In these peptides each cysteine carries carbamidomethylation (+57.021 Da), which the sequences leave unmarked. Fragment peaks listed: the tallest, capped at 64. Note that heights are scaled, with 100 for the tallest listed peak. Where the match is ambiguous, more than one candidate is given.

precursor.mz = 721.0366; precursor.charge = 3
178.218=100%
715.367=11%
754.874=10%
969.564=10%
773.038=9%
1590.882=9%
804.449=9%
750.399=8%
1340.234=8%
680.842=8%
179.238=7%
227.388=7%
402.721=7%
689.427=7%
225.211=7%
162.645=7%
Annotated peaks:
y6²⁺	402.721
y10²⁺	680.842
parent-NH3³⁺	715.367
y6	804.449
ID: QSIK[GG]ETPCWIEIHLHR (0.60)
Precursor neutral mass: 2160.088 Da

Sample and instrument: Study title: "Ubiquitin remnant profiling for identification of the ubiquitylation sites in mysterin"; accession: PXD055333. Derived from Homo sapiens. The sample: strain: HEK293T; material: cells; genotype: mysterin ATPase mutant (K2426A/K2775A) overexpression; extract: K-ε-GG ubiquitin remnant peptide enrichment. The enzyme used for digestion was trypsin. Acquired on Orbitrap Fusion Lumos with HCD.